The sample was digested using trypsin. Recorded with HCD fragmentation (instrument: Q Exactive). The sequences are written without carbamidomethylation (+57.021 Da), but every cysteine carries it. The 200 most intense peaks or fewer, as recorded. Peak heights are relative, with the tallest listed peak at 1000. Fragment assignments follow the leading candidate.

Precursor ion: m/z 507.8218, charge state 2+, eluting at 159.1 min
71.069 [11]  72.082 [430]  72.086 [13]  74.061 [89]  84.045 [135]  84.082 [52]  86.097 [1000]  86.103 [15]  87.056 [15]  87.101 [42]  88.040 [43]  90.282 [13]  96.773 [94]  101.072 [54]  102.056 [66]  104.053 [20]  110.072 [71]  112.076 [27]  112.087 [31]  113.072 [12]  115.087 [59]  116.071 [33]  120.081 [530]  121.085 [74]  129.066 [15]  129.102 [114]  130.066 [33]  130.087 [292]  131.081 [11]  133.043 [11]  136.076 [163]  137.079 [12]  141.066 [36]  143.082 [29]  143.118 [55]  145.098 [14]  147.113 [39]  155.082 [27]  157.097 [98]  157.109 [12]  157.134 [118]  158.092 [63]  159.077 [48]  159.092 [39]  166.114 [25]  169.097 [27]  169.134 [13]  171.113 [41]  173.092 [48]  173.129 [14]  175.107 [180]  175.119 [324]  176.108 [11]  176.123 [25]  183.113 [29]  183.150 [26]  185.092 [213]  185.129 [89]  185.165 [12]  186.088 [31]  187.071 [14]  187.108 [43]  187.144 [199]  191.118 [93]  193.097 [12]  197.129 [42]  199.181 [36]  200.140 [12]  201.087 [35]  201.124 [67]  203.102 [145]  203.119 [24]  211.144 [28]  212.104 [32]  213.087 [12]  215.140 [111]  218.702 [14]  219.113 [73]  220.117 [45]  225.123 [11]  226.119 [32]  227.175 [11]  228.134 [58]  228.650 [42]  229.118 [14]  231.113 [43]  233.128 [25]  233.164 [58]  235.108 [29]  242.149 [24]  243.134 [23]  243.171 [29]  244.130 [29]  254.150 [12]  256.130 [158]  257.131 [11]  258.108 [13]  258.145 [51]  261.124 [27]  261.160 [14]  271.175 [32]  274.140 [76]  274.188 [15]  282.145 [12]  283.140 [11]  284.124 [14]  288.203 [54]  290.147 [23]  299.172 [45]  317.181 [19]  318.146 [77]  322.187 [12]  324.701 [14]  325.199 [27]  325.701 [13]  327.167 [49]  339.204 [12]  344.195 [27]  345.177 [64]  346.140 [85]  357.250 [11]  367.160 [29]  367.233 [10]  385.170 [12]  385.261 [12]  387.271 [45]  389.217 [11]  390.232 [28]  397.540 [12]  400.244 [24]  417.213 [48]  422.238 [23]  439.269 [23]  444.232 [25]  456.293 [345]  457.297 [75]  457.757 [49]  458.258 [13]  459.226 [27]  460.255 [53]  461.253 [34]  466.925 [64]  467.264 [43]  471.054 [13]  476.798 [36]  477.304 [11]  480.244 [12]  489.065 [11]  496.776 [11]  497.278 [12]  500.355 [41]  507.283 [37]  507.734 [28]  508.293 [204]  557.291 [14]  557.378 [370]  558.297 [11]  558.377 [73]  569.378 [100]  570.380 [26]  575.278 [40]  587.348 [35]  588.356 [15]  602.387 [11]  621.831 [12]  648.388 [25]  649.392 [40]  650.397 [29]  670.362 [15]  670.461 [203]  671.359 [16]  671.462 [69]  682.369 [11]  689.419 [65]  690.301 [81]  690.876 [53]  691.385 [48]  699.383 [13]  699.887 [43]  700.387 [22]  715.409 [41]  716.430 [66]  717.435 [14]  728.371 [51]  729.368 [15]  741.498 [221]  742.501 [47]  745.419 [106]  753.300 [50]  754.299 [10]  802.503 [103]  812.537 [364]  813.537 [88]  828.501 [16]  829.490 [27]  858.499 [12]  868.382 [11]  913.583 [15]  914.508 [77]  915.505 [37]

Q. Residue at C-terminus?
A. Arginine [R].

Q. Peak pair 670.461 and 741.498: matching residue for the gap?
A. The match is alanine (A): gap 71.037, residue mass 71.037.

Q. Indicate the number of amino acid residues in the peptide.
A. Its length is 10 residues.

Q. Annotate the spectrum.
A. 175.119: y1 +R, 288.203: y2 +L, 387.271: y3 +V, 500.355: y4 +L, 557.378: y5 +G, 670.461: y6 +L, 741.498: y7 +A, 812.537: y8 +A, 913.583: y9 +T, 203.102: b2 +TT, 274.140: b3 +A, 345.177: b4 +A, 157.109: y1-18, 158.092: y1-17, 271.175: y2-17, 185.092: b2-18, 256.130: b3-18, 327.167: b4-18, 74.061: a1, 175.107: a2, 317.181: a4, 115.087: int. AA-28, 143.082: int. AA, 143.118: int. LG-28, 145.098: int. TA-28, 155.082: int. TA-18, 157.134: int. AL-28, 171.113: int. LG, 173.092: int. TA, 185.129: int. AL, 226.119: int. TAA-18, 242.149: int. ALG, 244.130: int. TAA, 72.082: imm(V), 86.097: imm(L/I), 112.087: imm(R-17), 87.101: imm(L/I) 13C, 176.123: y1 13C, 257.131: b3-18 13C, 558.377: y5 13C, 671.462: y6 13C, 742.501: y7 13C, 813.537: y8 13C

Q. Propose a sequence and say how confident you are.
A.
  TTAALGLVLR, confident, 99%

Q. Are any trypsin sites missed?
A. It has none.

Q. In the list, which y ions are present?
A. y1, y2, y3, y4, y5, y6, y7, y8 and y9.

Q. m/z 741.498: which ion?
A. At m/z 741.498 the ion is y7, which denotes the last 7 residues (ALGLVLR), charge 1+.

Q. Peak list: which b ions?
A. b2, b3 and b4.